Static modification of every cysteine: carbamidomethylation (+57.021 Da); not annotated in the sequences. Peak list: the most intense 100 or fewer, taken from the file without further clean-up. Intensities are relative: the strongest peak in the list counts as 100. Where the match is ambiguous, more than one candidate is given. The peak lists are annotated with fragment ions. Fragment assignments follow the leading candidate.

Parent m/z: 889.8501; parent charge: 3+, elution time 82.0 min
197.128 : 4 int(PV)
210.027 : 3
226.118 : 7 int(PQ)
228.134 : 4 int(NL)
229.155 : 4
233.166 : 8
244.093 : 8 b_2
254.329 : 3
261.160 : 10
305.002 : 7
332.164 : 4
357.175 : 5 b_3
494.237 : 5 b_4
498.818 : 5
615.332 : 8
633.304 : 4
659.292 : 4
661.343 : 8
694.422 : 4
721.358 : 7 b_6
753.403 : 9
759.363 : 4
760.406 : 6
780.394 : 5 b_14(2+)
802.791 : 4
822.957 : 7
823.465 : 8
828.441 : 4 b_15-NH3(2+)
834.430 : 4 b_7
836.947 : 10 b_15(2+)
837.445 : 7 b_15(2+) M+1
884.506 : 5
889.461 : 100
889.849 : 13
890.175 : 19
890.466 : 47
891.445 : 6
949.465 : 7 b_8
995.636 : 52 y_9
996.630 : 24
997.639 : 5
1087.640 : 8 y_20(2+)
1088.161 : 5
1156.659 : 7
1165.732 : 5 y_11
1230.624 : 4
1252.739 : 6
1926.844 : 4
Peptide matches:
#1 NELHNLLDKPQLSGIPVLVLGNKR | 90%
Modifications: none
Explained intensity: 29%
Bond coverage: 9 of 23
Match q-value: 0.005
Neutral mass: 2666.528 Da
Order not fixed by the main ion series: N1-E2, N5-L6, K9-S13, P16-R24

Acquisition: Proteolysis was carried out with trypsin. Acquisition: HCD on Q Exactive HF-X.